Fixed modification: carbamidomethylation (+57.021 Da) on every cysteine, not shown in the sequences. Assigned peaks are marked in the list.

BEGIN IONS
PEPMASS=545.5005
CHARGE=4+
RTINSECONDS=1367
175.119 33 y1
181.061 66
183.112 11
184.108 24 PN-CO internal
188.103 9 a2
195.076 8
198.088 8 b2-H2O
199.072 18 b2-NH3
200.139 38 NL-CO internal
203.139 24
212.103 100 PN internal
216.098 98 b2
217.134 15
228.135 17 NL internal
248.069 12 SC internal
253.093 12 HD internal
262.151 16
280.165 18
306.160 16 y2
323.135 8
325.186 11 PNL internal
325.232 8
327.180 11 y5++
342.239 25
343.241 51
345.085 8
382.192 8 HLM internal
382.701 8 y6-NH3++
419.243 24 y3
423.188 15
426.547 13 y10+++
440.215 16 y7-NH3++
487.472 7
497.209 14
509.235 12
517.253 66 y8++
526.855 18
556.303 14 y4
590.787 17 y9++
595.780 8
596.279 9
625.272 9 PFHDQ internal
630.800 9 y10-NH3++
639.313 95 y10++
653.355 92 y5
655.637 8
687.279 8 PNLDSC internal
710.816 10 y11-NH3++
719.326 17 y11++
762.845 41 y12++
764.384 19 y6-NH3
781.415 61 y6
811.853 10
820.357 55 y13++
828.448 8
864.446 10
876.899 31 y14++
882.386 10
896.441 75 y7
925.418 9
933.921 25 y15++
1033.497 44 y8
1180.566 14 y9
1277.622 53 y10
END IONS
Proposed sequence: SQPNLDSCPFHDQPHLMR, probability 0.99
Theoretical neutral mass: 2177.9735 Da
Mass error: -0.3 ppm
Explained intensity: 76%
Cleavages seen: 16 of 17
Protein: Cystatin-C (CST3, M3XPW3)
Position in protein: 105-122
Measured neutral mass: 2177.973 Da
Stretches of unproven order: S1-Q2

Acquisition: The analysed material came from Mustela nigripes. Experimental condition: material: semen (pooled by diet group); method: C18 nanoLC 60 min, Orbitrap Exploris 480, data-dependent acquisition. Protein digestion was performed with trypsin.